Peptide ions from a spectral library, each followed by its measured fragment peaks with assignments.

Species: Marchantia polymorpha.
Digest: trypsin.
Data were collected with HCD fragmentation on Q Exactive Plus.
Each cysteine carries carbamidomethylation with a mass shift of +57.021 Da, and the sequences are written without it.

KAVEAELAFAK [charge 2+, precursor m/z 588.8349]
101.107	8	a1
110.072	6	?
115.022	8	?
120.081	24	Imm-F
129.102	100	y1-H2O
130.086	12	y1-NH3
136.075	17	?
142.032	6	?
147.113	26	y1
155.117	9	?
160.042	12	?
175.118	11	?
182.128	9	b2-H2O
183.113	15	b2-NH3
183.149	6	?
200.139	17	b2
218.150	15	y2
244.164	9	?
281.198	6	b3-H2O
283.023	7	?
308.057	6	?
365.218	11	y3
390.210	5	?
436.255	8	y4
549.336	9	y5
580.325	11	parent-NH3(2+)
678.378	7	y6
709.326	33	?
749.419	15	y7
812.452	15	b8
822.410	7	?
876.414	9	?
878.460	22	y8
908.387	13	?
925.423	6	?
959.524	8	b9
976.465	6	?
977.529	32	y9
1047.500	6	?
1048.564	29	y10
Estimated confidence: high, 99%

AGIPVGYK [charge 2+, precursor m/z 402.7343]
101.071	9	a2
120.081	3	?
128.107	5	?
129.066	4	b2
129.102	19	y1-H2O
130.086	7	y1-NH3
136.076	2	Imm-Y
147.113	15	y1
169.133	5	?
171.076	2	?
173.128	100	?
175.119	4	?
197.128	5	?
201.123	15	?
203.102	2	?
204.134	4	?
227.175	2	?
231.097	19	?
242.149	2	b3
242.186	2	?
254.149	5	internal PVG
260.196	14	?
282.162	12	y5(2+)
310.176	3	y2
344.181	18	?
350.101	2	?
367.197	13	y3
373.280	8	?
384.223	2	?
389.217	5	?
393.240	2	?
417.214	4	internal PVGY
457.264	3	?
466.266	5	y4
476.251	2	?
502.320	3	?
563.318	34	y5
603.370	43	?
702.443	4	?
733.424	2	y7
Estimated confidence: high, 99%